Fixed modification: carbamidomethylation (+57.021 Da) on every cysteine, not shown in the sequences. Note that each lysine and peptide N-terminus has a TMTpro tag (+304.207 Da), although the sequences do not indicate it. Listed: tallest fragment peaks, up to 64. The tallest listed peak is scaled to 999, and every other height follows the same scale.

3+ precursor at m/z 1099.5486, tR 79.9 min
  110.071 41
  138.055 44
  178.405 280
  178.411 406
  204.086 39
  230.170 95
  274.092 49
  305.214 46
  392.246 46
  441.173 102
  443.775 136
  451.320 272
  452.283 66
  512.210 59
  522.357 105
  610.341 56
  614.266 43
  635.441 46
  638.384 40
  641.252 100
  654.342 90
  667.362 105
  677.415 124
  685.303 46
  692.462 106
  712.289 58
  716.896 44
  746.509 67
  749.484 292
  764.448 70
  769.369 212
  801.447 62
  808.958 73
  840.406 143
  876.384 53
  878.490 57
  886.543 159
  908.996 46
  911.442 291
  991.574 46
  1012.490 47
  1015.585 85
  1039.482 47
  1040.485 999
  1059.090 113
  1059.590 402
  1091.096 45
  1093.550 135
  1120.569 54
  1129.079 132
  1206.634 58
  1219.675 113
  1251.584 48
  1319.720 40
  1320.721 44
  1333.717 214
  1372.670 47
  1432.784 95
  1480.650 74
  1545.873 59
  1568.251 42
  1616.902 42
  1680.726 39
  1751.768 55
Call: FSDDAAEPNNDAEALVNGFEHGGLAK [0.99]
Modifications: only the fixed ones | Elemental formula: C131[13C]14H220N34[15N]4O49 | Calculated monoisotopic mass: 3295.6242 Da | Intensity explained: 66% | Cleavages seen: 20 of 25 | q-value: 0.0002 | Protein's organism: Homo sapiens | Neutral mass: 3295.624 Da
Fragment matches: y1 451.320 | y2 522.357 | y3 635.441 | y4 692.462 | y5 749.484 | y6 886.543 | y6 2+ 443.775 | y7 1015.585 | y9 1219.675 | y9 2+ 610.341 | y10 1333.717 | y10 2+ 667.362 | y11 1432.784 | y11 2+ 716.896 | y12 1545.873 | y13 1616.902 | y13 2+ 808.958 | y15 2+ 908.996 | y19 2+ 1129.079 | b1 452.283 | b3 654.342 | b4 769.369 | b5 840.406 | b6 911.442 | b7 1040.485 | b9 1251.584 | b11 1480.650 | b13 1680.726 | b14 1751.768 | y19-NH3 2+ 1120.569 | a7 1012.490 | parent-H2O 3+ 1093.550 | int PNND 441.173 | int PNNDA 512.210 | int PNNDAE 641.252 | imm(H) 110.071 | cleaved tag 305.214

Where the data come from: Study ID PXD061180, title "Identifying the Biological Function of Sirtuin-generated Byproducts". Source species: Homo sapiens. Recorded for this sample: strain: HCT116; material: cell lysate; extract: soluble fraction after 48-58 °C heat gradient; multiplexed treatments: water control, O-acetyl-ADP-ribose, ADP-ribose, nicotinamide, NAD, AMP (1 mM each). Digest: trypsin. Acquisition details: instrument Orbitrap Fusion Lumos, fragmentation HCD.